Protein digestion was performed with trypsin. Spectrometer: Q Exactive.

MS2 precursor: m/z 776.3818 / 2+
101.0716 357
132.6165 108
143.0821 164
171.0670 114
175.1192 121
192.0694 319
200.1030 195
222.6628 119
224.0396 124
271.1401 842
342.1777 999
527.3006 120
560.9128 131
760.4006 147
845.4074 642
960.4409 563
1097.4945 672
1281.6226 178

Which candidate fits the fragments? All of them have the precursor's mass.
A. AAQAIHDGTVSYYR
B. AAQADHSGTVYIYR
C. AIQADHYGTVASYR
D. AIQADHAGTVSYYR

Option A, AAQAIHDGTVSYYR.

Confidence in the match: firm, 99%
Peak labels: 342.18 -> b4 | 271.14 -> b3 | 1097.49 -> y9 | 845.41 -> y7 | 960.44 -> y8 | 101.07 -> Q immonium | 200.10 -> AQ internal | 1281.62 -> y11 | 143.08 -> b2 | 175.12 -> y1